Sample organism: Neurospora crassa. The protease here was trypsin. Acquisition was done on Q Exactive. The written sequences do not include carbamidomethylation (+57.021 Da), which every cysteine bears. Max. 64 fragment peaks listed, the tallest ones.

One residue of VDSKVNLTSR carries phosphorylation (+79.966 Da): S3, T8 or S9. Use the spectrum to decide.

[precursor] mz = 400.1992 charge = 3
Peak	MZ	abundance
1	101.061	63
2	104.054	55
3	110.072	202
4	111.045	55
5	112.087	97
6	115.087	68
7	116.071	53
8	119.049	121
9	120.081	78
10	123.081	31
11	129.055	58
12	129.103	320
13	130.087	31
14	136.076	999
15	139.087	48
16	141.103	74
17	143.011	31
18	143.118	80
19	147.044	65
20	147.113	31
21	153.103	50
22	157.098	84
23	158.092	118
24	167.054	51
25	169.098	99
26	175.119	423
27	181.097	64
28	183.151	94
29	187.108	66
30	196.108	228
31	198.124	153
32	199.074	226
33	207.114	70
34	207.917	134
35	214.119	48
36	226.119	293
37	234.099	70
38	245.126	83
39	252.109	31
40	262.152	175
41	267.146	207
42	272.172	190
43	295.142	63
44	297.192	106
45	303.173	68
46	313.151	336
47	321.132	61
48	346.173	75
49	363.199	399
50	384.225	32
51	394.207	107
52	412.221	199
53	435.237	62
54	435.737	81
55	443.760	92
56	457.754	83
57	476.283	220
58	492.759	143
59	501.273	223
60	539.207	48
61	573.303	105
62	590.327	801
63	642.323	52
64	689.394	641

The modification is located at S3, i.e. VDS(ph)KVNLTSR. Placement on S3 fits y3 at 363.199, y5 at 590.327 and y6 at 689.394; placement on T8 does not. The site that agrees with y3 at 363.199, y5 at 590.327 and y6 at 689.394 is S3 and not S9.

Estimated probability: 99%
Peak annotations: 590.33: y5; 689.39: y6; 175.12: y1; 363.20: y3; 501.27: y9-H3PO4++; 476.28: y4; 412.22: b4-H3PO4; 262.15: y2; 158.09: y1-NH3; 573.30: y5-NH3; 112.09: immonium R-NH3; 443.76: y8-H3PO4++; 245.13: y2-NH3; 346.17: y3-NH3; 187.11: a2